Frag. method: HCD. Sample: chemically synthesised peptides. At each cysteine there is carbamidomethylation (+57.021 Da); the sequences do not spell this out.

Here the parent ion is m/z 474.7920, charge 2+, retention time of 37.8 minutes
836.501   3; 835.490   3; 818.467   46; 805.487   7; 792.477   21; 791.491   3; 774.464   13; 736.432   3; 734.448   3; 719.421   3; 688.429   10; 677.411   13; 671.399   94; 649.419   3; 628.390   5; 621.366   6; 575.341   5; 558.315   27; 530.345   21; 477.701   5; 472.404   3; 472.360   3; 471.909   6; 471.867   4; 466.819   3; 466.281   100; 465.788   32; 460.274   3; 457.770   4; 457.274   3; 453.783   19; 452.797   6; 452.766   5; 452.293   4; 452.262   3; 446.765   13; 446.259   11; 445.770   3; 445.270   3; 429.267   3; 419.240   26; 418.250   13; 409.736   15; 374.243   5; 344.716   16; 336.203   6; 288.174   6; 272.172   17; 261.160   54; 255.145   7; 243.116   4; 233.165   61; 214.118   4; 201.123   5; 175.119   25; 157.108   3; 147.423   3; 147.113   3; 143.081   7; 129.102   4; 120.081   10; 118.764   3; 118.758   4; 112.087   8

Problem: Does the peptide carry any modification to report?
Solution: No, there is none to report.

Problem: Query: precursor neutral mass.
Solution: First m/z − 1.00728, then × 2: 947.569 Da.

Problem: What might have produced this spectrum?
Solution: IFIRFPR (confident)

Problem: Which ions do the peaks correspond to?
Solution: 112.087 R-NH3 immonium, 120.081 F immonium, 157.108 y1-H2O, 175.119 y1, 233.165 a2, 255.145 y2-NH3, 261.160 b2, 272.172 y2, 288.174 y4²⁺, 336.203 y5-NH3²⁺, 344.716 y5²⁺, 374.243 b3, 409.736 y6-NH3²⁺, 418.250 y6²⁺, 419.240 y3, 465.788 parent-H2O²⁺, 466.281 parent-NH3²⁺, 530.345 b4, 558.315 y4-NH3, 575.341 y4, 649.419 a5, 671.399 y5-NH3, 677.411 b5, 688.429 y5, 774.464 b6, 818.467 y6-NH3, 835.490 y6

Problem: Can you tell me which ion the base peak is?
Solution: m/z 466.281 is due to parent-NH3²⁺, that is, the whole peptide after loss of ammonia.

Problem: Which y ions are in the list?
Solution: y1, y2, y3, y4, y5 and y6.

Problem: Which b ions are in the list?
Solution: b2, b3, b4, b5 and b6.